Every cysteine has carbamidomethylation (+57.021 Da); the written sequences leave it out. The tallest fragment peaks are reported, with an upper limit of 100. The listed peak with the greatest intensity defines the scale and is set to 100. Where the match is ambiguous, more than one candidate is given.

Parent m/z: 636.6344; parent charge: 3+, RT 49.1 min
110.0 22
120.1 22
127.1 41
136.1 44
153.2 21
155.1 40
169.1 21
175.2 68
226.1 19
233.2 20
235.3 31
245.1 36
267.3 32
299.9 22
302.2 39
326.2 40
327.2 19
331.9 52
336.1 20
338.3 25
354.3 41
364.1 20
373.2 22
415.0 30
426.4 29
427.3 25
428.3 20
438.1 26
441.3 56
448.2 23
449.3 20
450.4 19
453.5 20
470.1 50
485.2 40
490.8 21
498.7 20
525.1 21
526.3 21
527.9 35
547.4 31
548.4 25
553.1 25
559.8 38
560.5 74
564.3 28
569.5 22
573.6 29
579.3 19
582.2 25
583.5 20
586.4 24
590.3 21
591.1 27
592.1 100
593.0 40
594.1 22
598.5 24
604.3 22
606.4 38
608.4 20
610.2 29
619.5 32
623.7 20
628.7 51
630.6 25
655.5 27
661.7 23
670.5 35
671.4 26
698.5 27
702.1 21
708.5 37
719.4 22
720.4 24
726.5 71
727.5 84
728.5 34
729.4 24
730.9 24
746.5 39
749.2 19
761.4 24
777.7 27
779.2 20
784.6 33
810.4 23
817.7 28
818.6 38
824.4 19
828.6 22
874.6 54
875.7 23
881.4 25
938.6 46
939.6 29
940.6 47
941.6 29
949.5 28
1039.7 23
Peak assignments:
120.1  imm F
127.1  a2
155.1  b2
175.2  y1
226.1  b3
354.3  b5
426.4  y4
441.3  y9²⁺
470.1  y10²⁺
592.1  y12²⁺
670.5  y6
698.5  a9
708.5  b9-H2O
726.5  b9
727.5  y7
728.5  y7 iso1
784.6  y8
881.4  y9
938.6  y10
939.6  y10 iso1
Candidate peptides:
  GPAGAPFGAPM(+15.99)GPGGPM(+15.99)GPPR (0.99)
Modifications: oxidation on M11 and oxidation on M17
Elemental formula: C83H126N24O24S2
Calculated mass: 1906.8818 Da
Bond coverage: 11 of 20
Taxon: Toxoplasma gondii
Precursor neutral mass: 1906.881 Da
Residues whose order the peaks leave open: G1-P2, G4-A5, P6-A9, P10-M11, P16-M17, G18-P20

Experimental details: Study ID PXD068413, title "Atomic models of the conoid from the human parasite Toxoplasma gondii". Sample organism: Toxoplasma gondii. Peptides were produced with trypsin as the protease. MS/MS acquired on Orbitrap Eclipse. Fragment masses are of low resolution, good to about 0.5 m/z.